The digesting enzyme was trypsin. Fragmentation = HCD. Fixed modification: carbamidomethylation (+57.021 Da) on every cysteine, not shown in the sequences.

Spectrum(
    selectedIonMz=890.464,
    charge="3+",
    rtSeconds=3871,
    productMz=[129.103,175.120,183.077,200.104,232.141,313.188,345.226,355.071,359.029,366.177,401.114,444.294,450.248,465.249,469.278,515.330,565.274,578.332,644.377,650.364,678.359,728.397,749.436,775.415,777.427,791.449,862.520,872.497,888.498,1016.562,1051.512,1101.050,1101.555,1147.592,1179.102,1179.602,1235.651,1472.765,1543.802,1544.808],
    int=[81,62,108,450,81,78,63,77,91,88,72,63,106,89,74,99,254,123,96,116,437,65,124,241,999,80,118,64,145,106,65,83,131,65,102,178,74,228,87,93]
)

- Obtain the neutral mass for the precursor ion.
  With 1.00728 as the proton mass, (m/z − 1.00728) × 3 = 2668.370 Da.

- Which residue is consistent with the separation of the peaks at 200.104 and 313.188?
  The gap comes to 113.084. The residue that fits is leucine or isoleucine (L/I), residue mass 113.084.

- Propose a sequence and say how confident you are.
  AQIGVVDDEAKAPDLMQIMEAVLGR (very strong)

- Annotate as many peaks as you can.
  175.12	y1+
183.08	b2-NH3+
200.10	b2+
232.14	y2+
313.19	b3+
345.23	y3+
444.29	y4+
469.28	b5+
515.33	y5+
644.38	y6+
775.42	y7+
888.50	y8+
1016.56	y9+
1051.51	y19++
1101.05	y20++
1101.56	y20++ iso1
1147.59	y10+
1179.10	y22++
1179.60	b12-H2O+
1235.65	y23++
1472.77	y13+
1543.80	y14+
1544.81	y14+ iso1